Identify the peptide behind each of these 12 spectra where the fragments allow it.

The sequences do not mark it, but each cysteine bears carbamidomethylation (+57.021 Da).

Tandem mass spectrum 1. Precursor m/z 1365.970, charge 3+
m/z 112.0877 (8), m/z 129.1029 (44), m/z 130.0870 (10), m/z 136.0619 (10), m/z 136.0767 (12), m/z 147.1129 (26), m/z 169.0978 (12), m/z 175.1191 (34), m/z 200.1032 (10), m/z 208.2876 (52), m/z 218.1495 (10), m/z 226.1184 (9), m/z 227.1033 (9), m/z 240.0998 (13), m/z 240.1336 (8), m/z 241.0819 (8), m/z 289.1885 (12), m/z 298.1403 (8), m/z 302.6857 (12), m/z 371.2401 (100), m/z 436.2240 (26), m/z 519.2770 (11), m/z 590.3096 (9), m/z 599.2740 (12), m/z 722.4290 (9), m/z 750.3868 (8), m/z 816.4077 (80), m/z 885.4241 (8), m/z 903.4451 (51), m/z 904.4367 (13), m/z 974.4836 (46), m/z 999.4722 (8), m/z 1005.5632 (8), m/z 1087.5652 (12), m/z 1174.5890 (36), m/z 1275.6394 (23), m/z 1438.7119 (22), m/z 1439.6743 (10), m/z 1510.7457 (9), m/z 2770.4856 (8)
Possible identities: no confident match

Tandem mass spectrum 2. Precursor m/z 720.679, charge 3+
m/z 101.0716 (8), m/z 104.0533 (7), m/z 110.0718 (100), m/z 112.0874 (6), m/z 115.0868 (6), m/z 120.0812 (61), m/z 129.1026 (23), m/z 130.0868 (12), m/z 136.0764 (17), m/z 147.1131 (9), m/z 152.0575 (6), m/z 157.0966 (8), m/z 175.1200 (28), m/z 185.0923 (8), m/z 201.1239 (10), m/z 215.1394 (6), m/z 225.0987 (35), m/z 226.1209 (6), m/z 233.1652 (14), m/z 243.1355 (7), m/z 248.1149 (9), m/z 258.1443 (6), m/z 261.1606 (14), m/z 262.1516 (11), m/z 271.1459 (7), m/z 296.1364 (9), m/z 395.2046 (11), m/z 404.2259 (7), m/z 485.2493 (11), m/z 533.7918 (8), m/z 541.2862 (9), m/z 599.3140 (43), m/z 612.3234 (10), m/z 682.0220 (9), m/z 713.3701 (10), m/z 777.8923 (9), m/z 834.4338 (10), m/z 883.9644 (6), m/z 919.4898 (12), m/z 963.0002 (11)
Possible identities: {"HSAVLEIDMPQLSRPGS[+79.9663]SR": 0.70, "HSAVLEIDMPQLSRPGSS[+79.9663]R": 0.20, "HSAVLEIDMPQLS[+79.9663]RPGSSR": 0.10}
Too few site-determining ions to place the modification firmly.
Peak identities, taking the likeliest candidate: 110.0718 = imm. H, 599.3140 = y11-H3PO4++, 225.0987 = b2, 175.1200 = y1, 919.4898 = y17-H3PO4++, 485.2493 = y5-H3PO4, 963.0002 = y18-H3PO4++, 395.2046 = b4, 262.1516 = y2, 834.4338 = y15-H3PO4++, 201.1239 = int. LS, 713.3701 = y13-H3PO4++, 296.1364 = b3, 777.8923 = y14-H3PO4++, 533.7918 = y10-H3PO4++, 101.0716 = imm. Q, 104.0533 = imm. M, 243.1355 = int. LE, 226.1209 = int. PQ, 112.0874 = imm. R-NH3, 215.1394 = int. LE-CO, 258.1443 = int. SAV, 883.9644 = y16-H3PO4++

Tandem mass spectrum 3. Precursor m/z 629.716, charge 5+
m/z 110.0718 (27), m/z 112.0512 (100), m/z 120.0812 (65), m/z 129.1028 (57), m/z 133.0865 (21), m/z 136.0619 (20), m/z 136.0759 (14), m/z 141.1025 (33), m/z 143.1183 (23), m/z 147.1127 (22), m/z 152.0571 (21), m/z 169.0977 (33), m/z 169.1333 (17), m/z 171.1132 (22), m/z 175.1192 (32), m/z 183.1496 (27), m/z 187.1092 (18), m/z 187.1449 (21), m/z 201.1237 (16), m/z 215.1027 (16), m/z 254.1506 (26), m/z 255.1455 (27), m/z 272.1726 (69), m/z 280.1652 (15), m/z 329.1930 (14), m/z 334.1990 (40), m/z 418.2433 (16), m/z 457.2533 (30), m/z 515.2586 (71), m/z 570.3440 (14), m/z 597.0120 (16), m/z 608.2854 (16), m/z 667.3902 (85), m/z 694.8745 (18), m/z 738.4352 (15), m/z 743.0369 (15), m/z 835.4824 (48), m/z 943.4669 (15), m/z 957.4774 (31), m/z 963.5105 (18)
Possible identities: none found

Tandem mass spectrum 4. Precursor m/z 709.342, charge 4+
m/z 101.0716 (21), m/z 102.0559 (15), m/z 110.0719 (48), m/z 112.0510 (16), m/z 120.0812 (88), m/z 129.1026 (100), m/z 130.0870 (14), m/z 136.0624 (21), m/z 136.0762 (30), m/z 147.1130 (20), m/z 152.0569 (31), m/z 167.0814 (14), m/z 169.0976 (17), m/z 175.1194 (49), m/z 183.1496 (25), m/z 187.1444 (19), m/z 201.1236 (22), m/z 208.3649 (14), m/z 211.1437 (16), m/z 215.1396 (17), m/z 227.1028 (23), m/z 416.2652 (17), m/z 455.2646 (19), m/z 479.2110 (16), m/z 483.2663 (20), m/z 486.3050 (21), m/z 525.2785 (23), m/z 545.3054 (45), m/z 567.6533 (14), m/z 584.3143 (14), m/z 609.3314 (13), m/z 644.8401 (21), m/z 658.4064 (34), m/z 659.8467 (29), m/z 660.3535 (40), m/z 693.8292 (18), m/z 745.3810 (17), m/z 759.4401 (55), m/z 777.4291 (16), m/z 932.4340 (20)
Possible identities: unknown

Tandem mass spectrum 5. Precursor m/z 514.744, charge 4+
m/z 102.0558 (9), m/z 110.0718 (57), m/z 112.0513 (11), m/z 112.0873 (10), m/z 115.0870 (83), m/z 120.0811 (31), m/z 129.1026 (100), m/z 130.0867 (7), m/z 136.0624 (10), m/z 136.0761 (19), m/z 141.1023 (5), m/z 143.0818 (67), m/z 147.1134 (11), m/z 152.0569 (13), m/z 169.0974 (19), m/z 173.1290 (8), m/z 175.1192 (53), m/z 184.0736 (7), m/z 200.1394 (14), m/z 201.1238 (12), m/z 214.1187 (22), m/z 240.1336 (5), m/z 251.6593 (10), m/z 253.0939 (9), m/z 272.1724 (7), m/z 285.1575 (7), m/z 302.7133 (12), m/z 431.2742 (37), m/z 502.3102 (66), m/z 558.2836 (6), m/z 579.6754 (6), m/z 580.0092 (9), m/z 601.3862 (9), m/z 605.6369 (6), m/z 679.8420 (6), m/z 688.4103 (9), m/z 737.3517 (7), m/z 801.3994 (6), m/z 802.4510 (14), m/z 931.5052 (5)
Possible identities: {"AAAAAKDDS[+79.9663]DKENSVAGAKR selected as M+1": 0.99}
Peak identities: 115.0870 = a2, 143.0818 = b2, 502.3102 = y5, 175.1192 = y1, 431.2742 = y4, 214.1187 = b3, 200.1394 = int. AK, 802.4510 = y8, 112.0873 = imm. R-NH3, 251.6593 = y5++, 601.3862 = y6, 688.4103 = y7, 102.0558 = imm. E, 737.3517 = y14-H3PO4++, 285.1575 = b4, 679.8420 = y13-H3PO4++, 801.3994 = y15-H3PO4++, 931.5052 = y9

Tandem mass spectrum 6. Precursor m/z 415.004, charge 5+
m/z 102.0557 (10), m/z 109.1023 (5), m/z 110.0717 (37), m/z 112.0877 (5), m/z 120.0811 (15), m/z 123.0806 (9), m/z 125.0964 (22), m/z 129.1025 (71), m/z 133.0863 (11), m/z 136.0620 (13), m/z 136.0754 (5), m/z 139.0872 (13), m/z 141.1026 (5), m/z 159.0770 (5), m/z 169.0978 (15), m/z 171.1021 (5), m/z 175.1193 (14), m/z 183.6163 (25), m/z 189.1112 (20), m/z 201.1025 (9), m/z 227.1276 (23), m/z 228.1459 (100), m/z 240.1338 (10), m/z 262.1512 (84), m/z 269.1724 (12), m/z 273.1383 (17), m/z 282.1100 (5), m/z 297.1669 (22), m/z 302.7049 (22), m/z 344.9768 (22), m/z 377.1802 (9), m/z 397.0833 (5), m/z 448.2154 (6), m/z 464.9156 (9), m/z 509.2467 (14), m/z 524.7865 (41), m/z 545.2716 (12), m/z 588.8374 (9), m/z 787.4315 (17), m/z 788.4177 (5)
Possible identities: not identified

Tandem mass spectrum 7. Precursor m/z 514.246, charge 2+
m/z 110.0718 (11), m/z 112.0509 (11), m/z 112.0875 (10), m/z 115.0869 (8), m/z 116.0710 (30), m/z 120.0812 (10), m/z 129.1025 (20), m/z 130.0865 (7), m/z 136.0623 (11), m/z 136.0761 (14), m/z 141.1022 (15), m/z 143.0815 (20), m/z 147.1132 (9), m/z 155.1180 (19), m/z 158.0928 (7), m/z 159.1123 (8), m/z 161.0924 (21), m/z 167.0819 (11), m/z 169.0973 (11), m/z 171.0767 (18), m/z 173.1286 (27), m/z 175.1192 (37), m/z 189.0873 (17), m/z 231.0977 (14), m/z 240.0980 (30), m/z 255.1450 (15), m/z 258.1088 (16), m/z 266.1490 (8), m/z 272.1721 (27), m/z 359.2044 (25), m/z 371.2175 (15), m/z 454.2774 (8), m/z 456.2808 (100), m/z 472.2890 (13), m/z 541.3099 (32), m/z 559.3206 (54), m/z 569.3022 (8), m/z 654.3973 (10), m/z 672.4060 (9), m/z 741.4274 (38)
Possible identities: {"STS[+79.9663]ISISPR": 0.95}
Peak identities: 559.3206 = y5, 741.4274 = y7-H3PO4, 175.1192 = y1, 541.3099 = y5-H2O, 272.1721 = y2, 359.2044 = y3, 161.0924 = a2, 171.0767 = b2-H2O, 189.0873 = b2, 258.1088 = b3-H3PO4, 255.1450 = y2-NH3, 371.2175 = y7-H3PO4++, 472.2890 = y4, 654.3973 = y6-H2O, 112.0875 = imm. R-NH3, 672.4060 = y6, 454.2774 = y4-H2O, 158.0928 = y1-NH3

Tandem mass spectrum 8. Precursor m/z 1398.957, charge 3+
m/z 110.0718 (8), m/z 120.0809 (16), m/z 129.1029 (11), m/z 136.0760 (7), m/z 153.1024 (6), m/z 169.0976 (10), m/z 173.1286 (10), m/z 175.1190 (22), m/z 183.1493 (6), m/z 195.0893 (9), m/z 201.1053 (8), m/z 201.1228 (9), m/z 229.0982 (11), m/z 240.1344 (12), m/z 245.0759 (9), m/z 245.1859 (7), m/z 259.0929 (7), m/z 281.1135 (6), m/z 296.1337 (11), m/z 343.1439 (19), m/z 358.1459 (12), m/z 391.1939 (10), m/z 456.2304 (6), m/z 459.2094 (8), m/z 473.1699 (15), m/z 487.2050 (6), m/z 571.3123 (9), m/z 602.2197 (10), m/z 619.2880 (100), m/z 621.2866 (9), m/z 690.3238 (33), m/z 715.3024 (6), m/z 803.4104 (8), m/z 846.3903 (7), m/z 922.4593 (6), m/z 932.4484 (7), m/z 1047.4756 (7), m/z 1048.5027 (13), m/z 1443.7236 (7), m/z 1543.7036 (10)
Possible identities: not identified

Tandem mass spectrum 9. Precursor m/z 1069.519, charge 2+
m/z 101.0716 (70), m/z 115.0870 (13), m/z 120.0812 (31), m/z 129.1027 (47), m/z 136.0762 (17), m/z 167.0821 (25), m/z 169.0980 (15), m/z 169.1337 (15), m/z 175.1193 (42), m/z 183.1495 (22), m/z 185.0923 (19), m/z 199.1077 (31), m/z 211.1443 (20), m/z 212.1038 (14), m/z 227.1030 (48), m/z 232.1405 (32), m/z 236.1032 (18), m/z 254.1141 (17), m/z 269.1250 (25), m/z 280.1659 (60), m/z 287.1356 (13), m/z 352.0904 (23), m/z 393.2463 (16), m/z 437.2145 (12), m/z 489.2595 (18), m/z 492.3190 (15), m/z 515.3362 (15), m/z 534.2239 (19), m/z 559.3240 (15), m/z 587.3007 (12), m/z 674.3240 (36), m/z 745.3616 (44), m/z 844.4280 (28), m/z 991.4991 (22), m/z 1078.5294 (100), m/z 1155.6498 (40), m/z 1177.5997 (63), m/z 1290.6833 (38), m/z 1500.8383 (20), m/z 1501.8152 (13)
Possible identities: {"ASQPSS[+79.9663]PLLVSFVAGQGAEGR": 0.70, "ASQPS[+79.9663]SPLLVSFVAGQGAEGR": 0.25}
Too few site-determining ions to place the modification firmly.
Peak identities, taking the likeliest candidate: 1078.5294 = y11, 101.0716 = imm. Q, 1177.5997 = y12, 745.3616 = y8, 175.1193 = y1, 1290.6833 = y13, 674.3240 = y7, 232.1405 = y2, 120.0812 = imm. F, 844.4280 = y9, 167.0821 = int. PS-H2O, 269.1250 = b3-H2O, 352.0904 = int. PSS[+79.9663], 991.4991 = y10, 183.1495 = int. PL-CO, 211.1443 = int. PL, 185.0923 = int. PS, 287.1356 = b3

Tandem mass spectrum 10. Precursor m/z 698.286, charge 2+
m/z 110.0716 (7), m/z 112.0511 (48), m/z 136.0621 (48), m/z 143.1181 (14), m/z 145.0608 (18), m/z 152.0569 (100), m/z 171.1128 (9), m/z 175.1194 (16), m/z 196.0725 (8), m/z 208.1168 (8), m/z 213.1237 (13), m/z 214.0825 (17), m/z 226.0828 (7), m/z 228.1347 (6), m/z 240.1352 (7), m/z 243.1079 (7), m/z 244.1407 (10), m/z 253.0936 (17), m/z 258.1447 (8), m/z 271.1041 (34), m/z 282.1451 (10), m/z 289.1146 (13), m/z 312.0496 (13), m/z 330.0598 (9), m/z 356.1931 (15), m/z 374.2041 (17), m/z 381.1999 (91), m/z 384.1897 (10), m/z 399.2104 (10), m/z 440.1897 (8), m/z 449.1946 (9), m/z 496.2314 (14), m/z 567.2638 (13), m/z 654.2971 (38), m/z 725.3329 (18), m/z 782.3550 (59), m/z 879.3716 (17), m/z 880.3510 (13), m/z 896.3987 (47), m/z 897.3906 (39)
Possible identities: {"GSSGLNGASADHS[+79.9663]R": 0.99}
Peak identities: 381.1999 = y3-H3PO4, 782.3550 = y8-H3PO4, 896.3987 = y9-H3PO4, 897.3906 = y9-H3PO4 M+1, 654.2971 = y6-H3PO4, 271.1041 = b4-H2O, 145.0608 = b2, 725.3329 = y7-H3PO4, 214.0825 = b3-H2O, 253.0936 = int. DH, 175.1194 = y1, 356.1931 = int. LNGA, 143.1181 = int. GL-CO, 496.2314 = y4-H3PO4, 567.2638 = y5-H3PO4, 289.1146 = b4, 880.3510 = y8, 244.1407 = y2-H3PO4, 384.1897 = b5-H2O, 171.1128 = int. GL, 258.1447 = int. SGL, 240.1352 = int. SGL-H2O, 110.0716 = imm. H, 243.1079 = int. NGA, 228.1347 = int. LN

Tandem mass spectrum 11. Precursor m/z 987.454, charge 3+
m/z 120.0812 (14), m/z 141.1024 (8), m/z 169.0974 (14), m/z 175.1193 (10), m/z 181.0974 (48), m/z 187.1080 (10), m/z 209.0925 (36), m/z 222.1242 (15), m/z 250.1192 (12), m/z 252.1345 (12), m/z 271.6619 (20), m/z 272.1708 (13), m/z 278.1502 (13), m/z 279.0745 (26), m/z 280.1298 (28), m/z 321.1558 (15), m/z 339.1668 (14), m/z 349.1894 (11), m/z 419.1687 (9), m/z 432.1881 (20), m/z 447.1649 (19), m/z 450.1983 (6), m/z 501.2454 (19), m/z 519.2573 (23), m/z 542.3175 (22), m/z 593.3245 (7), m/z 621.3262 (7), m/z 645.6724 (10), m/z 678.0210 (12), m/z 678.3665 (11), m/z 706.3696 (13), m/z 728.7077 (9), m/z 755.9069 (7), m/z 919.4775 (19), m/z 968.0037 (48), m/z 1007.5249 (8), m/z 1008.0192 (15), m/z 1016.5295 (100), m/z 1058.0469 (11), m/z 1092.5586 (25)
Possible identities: unknown

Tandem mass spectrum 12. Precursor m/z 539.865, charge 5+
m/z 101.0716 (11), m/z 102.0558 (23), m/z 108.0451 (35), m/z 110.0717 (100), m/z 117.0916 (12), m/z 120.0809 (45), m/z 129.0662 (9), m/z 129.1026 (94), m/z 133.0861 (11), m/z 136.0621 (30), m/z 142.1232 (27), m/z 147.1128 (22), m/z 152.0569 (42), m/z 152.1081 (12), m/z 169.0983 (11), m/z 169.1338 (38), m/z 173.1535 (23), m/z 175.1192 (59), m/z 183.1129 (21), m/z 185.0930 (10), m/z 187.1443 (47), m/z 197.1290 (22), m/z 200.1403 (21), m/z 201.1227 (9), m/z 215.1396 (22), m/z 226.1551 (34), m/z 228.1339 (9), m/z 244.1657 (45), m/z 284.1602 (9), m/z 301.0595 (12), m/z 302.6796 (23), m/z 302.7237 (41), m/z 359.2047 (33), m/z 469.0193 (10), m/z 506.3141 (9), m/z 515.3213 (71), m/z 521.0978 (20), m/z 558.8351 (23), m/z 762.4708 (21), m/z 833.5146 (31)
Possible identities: no confident match

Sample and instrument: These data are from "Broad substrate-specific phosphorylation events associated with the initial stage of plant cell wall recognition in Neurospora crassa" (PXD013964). The sample material stems from Neurospora crassa. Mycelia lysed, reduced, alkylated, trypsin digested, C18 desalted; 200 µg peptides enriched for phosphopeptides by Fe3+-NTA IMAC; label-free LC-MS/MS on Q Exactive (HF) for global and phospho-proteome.